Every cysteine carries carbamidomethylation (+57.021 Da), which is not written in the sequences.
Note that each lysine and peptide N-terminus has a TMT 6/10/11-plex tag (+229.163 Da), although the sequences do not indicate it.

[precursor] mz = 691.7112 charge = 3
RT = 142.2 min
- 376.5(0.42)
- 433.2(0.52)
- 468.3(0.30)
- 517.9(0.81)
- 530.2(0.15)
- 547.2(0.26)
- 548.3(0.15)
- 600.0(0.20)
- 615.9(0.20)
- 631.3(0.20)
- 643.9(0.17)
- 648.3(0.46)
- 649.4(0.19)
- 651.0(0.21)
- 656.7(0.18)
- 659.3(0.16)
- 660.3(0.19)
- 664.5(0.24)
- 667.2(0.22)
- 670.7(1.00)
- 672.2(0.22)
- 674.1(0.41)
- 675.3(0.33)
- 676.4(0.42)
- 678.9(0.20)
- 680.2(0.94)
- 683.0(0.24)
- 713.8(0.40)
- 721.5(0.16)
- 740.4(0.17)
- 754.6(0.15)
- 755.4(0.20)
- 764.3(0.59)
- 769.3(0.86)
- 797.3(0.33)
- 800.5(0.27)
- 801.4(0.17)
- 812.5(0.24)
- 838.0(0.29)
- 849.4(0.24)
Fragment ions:
- b8(2+), 517.9
- b12(2+), 764.3
- y2, 433.2
- y4, 648.3
- b11(2+), 713.8
- b7(2+), 468.3
- y3, 547.2
- b14(2+) or y13-H2O(2+), 849.4
- y4-NH3, 631.3
- y4+i, 649.4
- b10(2+), 656.7
- y3-NH3, 530.2
Call: GAM(+15.99)GIM(+15.99)LVYDITNGK
Estimated probability: 0.90
Formula: C85[13C]8H155N19[15N]2O27S2
Matched intensity: 33%
Cleavages seen: 6 of 14
Precursor neutral mass: 2072.112 Da
Residues the ladder does not order: G1-L7, Y9-D10, G14-K15

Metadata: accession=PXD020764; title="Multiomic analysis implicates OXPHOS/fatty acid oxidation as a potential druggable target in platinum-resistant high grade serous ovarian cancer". The biological source of the sample is Homo sapiens. Proteins were proteolysed with trypsin. Note that the data were acquired on Orbitrap Fusion with CID fragmentation. Fragment masses are of low resolution, good to about 0.5 m/z.